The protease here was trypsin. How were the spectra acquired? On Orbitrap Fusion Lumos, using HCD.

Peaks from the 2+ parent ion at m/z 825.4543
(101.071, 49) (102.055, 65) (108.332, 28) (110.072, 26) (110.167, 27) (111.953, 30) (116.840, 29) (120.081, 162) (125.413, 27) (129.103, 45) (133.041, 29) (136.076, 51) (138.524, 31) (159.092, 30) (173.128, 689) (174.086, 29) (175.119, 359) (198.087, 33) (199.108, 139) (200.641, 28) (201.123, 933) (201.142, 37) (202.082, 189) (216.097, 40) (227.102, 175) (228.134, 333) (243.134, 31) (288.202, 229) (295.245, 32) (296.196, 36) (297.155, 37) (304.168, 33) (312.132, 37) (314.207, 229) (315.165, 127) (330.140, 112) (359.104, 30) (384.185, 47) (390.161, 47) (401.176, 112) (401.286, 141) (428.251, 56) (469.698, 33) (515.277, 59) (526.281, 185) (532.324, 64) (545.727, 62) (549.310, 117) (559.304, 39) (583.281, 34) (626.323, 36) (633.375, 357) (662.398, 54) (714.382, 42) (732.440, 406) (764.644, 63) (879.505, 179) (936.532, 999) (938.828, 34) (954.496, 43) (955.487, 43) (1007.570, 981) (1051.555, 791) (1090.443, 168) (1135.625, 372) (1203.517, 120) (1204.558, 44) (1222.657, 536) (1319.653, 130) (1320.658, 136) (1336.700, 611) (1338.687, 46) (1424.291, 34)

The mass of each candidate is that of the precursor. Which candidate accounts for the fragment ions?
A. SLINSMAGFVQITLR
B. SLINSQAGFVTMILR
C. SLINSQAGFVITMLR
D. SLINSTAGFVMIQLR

Choice B (SLINSQAGFVTMILR).

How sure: 0.99
What each peak is:
936.532	y8
1007.570	y9
201.123	b2
173.128	a2
1336.700	y12
1222.657	y11
732.440	y6
1135.625	y10
175.119	y1
633.375	y5
228.134	IN internal
314.207	b3
288.202	y2
202.082	NS internal
879.505	y7
120.081	immonium F
401.286	y3
315.165	INS internal
330.140	NSQ internal
401.176	NSQA internal
532.324	y4
515.277	b5
428.251	b4
101.071	immonium Q
714.382	b7
216.097	SQ internal
297.155	INS-H2O internal
312.132	NSQ-H2O internal
296.196	b3-H2O
198.087	SQ-H2O internal
174.086	NS-CO internal